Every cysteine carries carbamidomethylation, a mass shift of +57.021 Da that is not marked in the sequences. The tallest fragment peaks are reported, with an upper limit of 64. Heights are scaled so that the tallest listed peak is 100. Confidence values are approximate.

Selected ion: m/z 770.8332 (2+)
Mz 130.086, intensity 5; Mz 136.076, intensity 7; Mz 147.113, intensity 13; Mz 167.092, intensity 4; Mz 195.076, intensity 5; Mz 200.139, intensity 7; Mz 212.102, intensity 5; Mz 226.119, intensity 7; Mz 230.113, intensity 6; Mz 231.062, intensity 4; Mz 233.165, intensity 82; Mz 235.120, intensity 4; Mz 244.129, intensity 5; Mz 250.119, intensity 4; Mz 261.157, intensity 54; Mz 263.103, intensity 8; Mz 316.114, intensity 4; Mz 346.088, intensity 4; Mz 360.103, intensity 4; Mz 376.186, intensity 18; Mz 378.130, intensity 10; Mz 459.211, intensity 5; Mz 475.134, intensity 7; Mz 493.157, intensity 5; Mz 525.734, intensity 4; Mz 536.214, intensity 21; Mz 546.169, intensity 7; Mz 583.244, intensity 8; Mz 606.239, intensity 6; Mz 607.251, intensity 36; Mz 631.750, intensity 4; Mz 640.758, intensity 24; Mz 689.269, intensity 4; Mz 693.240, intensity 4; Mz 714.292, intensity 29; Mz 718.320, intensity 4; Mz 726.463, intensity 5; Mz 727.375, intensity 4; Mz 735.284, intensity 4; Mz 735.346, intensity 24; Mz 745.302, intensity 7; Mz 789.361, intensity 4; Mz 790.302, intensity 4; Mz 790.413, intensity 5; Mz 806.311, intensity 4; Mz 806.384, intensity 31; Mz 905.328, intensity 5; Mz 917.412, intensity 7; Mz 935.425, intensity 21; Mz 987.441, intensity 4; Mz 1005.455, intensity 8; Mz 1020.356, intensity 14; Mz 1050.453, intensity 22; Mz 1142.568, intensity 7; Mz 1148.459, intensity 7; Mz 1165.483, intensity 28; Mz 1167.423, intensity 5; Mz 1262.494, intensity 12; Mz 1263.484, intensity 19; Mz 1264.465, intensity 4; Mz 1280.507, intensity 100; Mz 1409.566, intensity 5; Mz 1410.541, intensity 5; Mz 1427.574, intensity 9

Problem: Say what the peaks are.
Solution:
- y(1) +K, 147.11
- y(4) +CDN, 536.21
- y(5) +A, 607.25
- y(6) +K, 735.35
- y(7) +A, 806.38
- y(8) +E, 935.43
- y(9) +D, 1050.45
- y(9) 2+, 525.73
- y(12) +FDD, 1427.57
- y(12) 2+, 714.29
- b(2) +LF, 261.16
- b(3) +D, 376.19
- b(5) +DD, 606.24
- b(6) +E, 735.28
- b(7) +A, 806.31
- b(9) +KA, 1005.46
- b(10) +C, 1165.48
- b(10) 2+, 583.24
- b(11) +D, 1280.51
- b(11) 2+, 640.76
- y(1)-NH3, 130.09
- y(2)-NH3, 244.13
- y(6)-NH3, 718.32
- y(7)-NH3, 789.36
- y(12)-H2O, 1409.57
- y(12)-NH3, 1410.54
- b(9)-H2O, 987.44
- b(10)-NH3, 1148.46
- b(11)-H2O, 1262.49
- b(11)-NH3, 1263.48
- b(11)-H2O 2+, 631.75
- b(12)-NH3 2+, 689.27
- a(2), 233.17
- internal AK, 200.14
- internal DD, 231.06
- internal FD, 263.10
- internal DEA, 316.11
- internal DDD, 346.09
- internal DDE, 360.10
- internal FDD, 378.13
- internal DDDE, 475.13
- internal FDDD, 493.16

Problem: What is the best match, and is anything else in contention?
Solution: LFDDDEAKACDNK, high, 99%

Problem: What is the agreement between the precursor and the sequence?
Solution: Against the calculated m/z of 770.8328, the error is +0.5 ppm.

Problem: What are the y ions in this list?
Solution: y1, y4, y5, y6, y7, y8, y9 and y12.

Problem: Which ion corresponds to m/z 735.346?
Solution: Assignment for m/z 735.346: y(6), i.e. the last 6 residues (KACDNK), charge 1+.